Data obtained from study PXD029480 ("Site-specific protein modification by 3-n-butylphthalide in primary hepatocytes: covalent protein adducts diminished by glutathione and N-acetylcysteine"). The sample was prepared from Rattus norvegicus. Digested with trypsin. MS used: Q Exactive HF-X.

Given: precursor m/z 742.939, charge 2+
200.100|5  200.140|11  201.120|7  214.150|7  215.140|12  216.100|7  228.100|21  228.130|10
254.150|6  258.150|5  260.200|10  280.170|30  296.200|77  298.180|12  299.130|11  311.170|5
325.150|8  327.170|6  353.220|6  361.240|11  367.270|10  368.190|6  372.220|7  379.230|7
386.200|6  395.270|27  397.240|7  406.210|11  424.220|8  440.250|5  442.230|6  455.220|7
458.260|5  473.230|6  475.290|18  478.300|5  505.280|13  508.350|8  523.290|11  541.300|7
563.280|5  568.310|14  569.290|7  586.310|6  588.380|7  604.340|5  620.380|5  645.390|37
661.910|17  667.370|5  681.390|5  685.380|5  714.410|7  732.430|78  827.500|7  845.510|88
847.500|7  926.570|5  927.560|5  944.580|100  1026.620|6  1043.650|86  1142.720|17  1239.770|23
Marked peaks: 215.140 internal TI; 216.100 internal NT; 228.100 b3-18; 260.200 y2; 296.200 internal PVV; 325.150 b4-18; 361.240 y3; 424.220 b5-18; 442.230 b5; 458.260 y4-17; 475.290 y4; 508.350 internal PVVVL; 523.290 b6-18; 541.300 b6; 588.380 y5; 620.380 y12^2+; 645.390 y6; 661.910 y13-18^2+; 714.410 y7-18; 732.430 y7; 827.500 y8-18; 845.510 y8; 926.570 y9-18; 927.560 y9-17; 944.580 y9; 1026.620 y10-17; 1043.650 y10; 1142.720 y11; 1239.770 y12
Likeliest peptide: GSTPVVVLSGLNTIK - 99%
Modified residues: none; Specificity: one end was not made by the enzyme